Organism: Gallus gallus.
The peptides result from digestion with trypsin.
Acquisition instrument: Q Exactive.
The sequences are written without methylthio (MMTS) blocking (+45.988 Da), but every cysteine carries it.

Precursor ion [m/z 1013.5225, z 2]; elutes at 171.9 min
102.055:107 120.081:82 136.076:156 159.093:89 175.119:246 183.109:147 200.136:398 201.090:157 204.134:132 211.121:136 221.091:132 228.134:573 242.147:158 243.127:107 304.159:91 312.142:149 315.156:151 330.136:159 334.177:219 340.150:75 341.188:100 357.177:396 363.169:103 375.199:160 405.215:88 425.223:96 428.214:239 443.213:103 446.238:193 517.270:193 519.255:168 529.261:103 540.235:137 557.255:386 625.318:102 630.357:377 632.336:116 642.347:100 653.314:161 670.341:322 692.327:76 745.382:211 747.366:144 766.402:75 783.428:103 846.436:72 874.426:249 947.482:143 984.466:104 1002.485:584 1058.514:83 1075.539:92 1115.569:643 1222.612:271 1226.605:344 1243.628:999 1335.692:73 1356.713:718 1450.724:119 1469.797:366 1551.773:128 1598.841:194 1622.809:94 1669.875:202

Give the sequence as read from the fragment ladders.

Since the precursor at m/z 1013.5225 has charge 2+, its neutral mass is 2025.030 Da.

y series (read from the C-terminus; start 19.018, water plus a proton):
y1 175.119: +156.101 = R
y2 304.159: +129.040 = E
y3 375.199: +71.040 = A
y4 446.238: +71.039 = A
y5 517.270: +71.032 = A
y6 630.357: +113.087 = L/I
y7 745.382: +115.025 = D
y8 874.426: +129.044 = E
y9 1002.485: +128.059 = Q
y10 1115.569: +113.084 = L/I
y11 1243.628: +128.059 = Q
y12 1356.713: +113.085 = L/I
y13 1469.797: +113.084 = L/I
y14 1598.841: +129.044 = E
y15 1669.875: +71.034 = A
Final y -> MH+: 356.16 = an open gap

Starting from a proton (1.007), the b series reads from the N-terminus:
b2 228.134: +227.127 = a gap that could be A + R, or L/I + N, or Q + V
b3 357.177: +129.043 = E
b4 428.214: +71.037 = A
b5 557.255: +129.041 = E
b6 670.341: +113.086 = L/I
b7 783.428: +113.087 = L/I

Combined: (227.127 Da)EAELLQLQEDLAAAER. These steps give only the mass of each gap. L stands for leucine or isoleucine, which have the same mass.

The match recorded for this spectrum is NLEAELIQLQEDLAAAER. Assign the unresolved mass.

227.127 = NL (calculated 227.127)
The whole peptide comes to 2025.038 Da, against 2025.030 measured.

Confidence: very high
Fragment annotation: 102.06 imm E | 175.12 y_1 | 228.13 b_2 | 304.16 y_2 | 340.15 b_3-NH3 | 357.18 b_3 | 375.20 y_3 | 428.21 b_4 | 443.21 int(LEAE) | 446.24 y_4 | 517.27 y_5 | 529.26 a_5 | 540.24 b_5-NH3 | 557.26 b_5 | 630.36 y_6 | 642.35 a_6 | 653.31 b_6-NH3 | 670.34 b_6 | 745.38 y_7 | 766.40 b_7-NH3 | 783.43 b_7 | 874.43 y_8 | 984.47 y_9-H2O | 1002.49 y_9 | 1115.57 y_10 | 1226.61 y_11-NH3 | 1243.63 y_11 | 1356.71 y_12 | 1469.80 y_13 | 1598.84 y_14 | 1669.88 y_15